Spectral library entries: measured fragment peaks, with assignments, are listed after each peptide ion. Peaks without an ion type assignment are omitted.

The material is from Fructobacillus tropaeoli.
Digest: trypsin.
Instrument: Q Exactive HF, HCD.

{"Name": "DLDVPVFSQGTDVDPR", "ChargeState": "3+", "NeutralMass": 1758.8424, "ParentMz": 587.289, "peak_list": {"60.045": [5, "Imm-S"], "70.066": [25, "Imm-P"], "72.081": [13, "Imm-V"], "74.061": [3, "Imm-T"], "84.045": [4, "Imm-Q-NH3"], "86.097": [28, "Imm-L/I"], "88.040": [2, "a1"], "101.071": [5, "Imm-Q"], "120.081": [26, "Imm-F"], "131.081": [3, "internal GT-CO"], "158.094": [1, "y1-NH3"], "159.076": [3, "internal GT"], "169.133": [19, "internal VP-CO"], "175.119": [10, "y1"], "187.108": [6, "internal DV-CO"], "197.128": [17, "internal VP"], "201.123": [50, "a2"], "215.103": [1, "internal DV"], "216.098": [3, "internal SQ"], "229.118": [21, "b2"], "255.145": [3, "y2-NH3"], "272.172": [100, "y2"], "312.157": [2, "internal DVP"], "326.134": [2, "b3-H2O"], "344.146": [31, "b3"], "344.196": [5, "internal PVF"], "415.220": [3, "a4"], "431.231": [1, "internal PVFS"], "443.213": [3, "b4"], "486.268": [2, "y4"], "540.267": [1, "b5"], "601.291": [2, "y5"], "759.366": [3, "y7"]}}
Match confidence: secure, 99%

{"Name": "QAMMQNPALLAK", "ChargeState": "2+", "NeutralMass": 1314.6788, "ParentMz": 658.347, "peak_list": {"70.066": [100, "Imm-P"], "84.045": [20, "Imm-Q-NH3"], "84.081": [31, "Imm-K-NH3"], "86.097": [96, "Imm-L/I"], "101.071": [34, "a1"], "104.053": [82, "Imm-M"], "129.102": [37, "y1-H2O"], "130.087": [20, "y1-NH3"], "147.113": [46, "y1"], "172.108": [35, "a2"], "182.092": [28, "b2-H2O"], "183.077": [8, "b2-NH3"], "185.128": [9, "internal AL"], "200.103": [44, "b2"], "200.138": [8, "y2-H2O"], "201.124": [11, "y2-NH3"], "218.151": [34, "y2"], "243.108": [7, "internal QN"], "260.106": [14, "internal MQ"], "282.182": [8, "internal PAL"], "314.116": [38, "b3-NH3"], "331.142": [25, "b3"], "331.233": [24, "y3"], "395.266": [6, "internal PALL"], "396.223": [8, "internal NPAL"], "444.318": [14, "y4"], "445.160": [7, "b4-NH3"], "612.407": [31, "y6"], "686.281": [7, "b6-H2O"], "726.449": [8, "y7"]}}
Match confidence: secure, 99%

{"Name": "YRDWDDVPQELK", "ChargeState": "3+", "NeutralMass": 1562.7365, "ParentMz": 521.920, "peak_list": {"70.066": [28, "Imm-P"], "72.081": [100, "Imm-V"], "74.061": [5, "y1 2+"], "84.045": [4, "Imm-E-H2O"], "84.081": [15, "Imm-K-NH3"], "86.097": [54, "Imm-L/I"], "88.040": [5, "Imm-D"], "101.071": [3, "Imm-Q"], "102.055": [2, "Imm-E"], "129.102": [19, "y1-H2O"], "129.112": [2, "Imm-R"], "130.086": [9, "y1-NH3"], "136.076": [46, "Imm-Y"], "147.113": [15, "y1"], "159.092": [3, "Imm-W"], "187.108": [5, "internal DV-CO"], "215.103": [5, "internal DV"], "226.118": [13, "internal PQ"], "260.197": [5, "y2"], "303.146": [3, "b2-NH3"], "307.678": [4, "y5 2+"], "320.172": [2, "b2"], "355.159": [16, "internal PQE"], "371.230": [4, "y3-H2O"], "389.239": [4, "y3"], "435.198": [3, "b3"], "468.245": [6, "internal PQEL"], "500.273": [3, "y4-NH3"], "517.298": [3, "y4"], "596.341": [2, "y5-H2O"], "614.350": [25, "y5"], "621.275": [3, "b4"], "736.305": [3, "b5"], "851.336": [5, "b6"]}}
Match confidence: secure, 99%